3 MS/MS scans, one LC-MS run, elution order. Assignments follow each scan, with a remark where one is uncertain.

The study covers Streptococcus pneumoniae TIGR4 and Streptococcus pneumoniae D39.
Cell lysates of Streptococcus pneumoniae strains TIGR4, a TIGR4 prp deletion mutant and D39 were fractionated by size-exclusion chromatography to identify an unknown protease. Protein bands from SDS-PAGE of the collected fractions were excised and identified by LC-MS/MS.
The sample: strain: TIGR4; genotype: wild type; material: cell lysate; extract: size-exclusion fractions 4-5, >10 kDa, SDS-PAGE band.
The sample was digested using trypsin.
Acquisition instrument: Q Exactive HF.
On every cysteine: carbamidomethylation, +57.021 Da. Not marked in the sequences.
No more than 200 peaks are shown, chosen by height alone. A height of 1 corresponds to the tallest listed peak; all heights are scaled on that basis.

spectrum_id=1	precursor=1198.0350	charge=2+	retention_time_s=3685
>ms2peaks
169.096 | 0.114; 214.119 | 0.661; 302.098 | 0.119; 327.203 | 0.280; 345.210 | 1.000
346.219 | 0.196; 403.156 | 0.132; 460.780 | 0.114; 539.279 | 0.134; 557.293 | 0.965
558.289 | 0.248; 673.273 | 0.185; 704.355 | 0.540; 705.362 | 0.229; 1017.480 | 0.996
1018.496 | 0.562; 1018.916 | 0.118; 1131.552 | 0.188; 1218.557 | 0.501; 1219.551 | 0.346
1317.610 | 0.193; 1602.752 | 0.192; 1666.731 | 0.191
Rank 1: VNLTDGESM[+15.9949]DVSNPSEFPDPTK, 0.90
Formula: C100H155N25O41S
Share of listed intensity explained: 77%
Bond coverage: 10 of 21
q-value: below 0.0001
Observed mass: 2394.055 Da
Order not fixed by the main ion series: V1-N2, T4-E7, S8-D10, P14-E16, P18-D19, P20-K22
Annotated peaks:
y3: 345.210
y9: 1017.480
y5: 557.293
b2: 214.119
y6: 704.355
y11: 1218.557
y11 isotope: 1219.551
b3: 327.203
y6 isotope: 705.362
y12: 1317.610
y15: 1666.731
y10: 1131.552
y5-H2O: 539.279
int(DGE): 302.098

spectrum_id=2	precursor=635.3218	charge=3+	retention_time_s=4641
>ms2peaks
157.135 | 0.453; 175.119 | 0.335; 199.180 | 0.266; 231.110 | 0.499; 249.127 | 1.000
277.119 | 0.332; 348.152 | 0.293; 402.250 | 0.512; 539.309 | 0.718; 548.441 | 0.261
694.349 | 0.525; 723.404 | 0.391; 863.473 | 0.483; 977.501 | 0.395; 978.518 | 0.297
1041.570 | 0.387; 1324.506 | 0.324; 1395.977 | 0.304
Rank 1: EFAMGTILNGM[+15.9949]ALHGGLR, 0.65 / EFAM[+15.9949]GTILNGMALHGGLR, 0.20
Localization is not certain.
Observed mass: 1902.944 Da
Annotated peaks, taking the likeliest candidate:
a2: 249.127
y5: 539.309
y4: 402.250
y1: 175.119
b2: 277.119
b3: 348.152

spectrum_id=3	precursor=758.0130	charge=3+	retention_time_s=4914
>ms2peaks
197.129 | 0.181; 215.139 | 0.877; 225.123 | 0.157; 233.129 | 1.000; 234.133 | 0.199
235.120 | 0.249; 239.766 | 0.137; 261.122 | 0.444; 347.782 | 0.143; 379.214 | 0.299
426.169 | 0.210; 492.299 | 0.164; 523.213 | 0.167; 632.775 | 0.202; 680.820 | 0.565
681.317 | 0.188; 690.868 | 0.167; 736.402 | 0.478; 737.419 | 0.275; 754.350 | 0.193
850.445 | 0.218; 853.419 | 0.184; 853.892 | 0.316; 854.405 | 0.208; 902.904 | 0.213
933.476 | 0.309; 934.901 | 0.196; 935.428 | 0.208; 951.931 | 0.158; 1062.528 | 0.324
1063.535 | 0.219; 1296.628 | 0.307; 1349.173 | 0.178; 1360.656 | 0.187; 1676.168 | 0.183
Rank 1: ELPYFDM[+15.9949]PHEM[+15.9949]NPFLGFR, 0.90
Formula: C105H146N24O29S2
Share of listed intensity explained: 36%
Bond coverage: 6 of 17
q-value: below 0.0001
Observed mass: 2271.017 Da
Order not fixed by the main ion series: E1-D6, P8-M11, P13-F14, G16-R18
Annotated peaks:
a2: 215.139
y11++: 680.820
y6: 736.402
y3: 379.214
y7: 850.445
int(YFD): 426.169
y12++: 754.350
y11++ isotope: 681.317
y11: 1360.656
y4: 492.299
b2-H2O: 225.123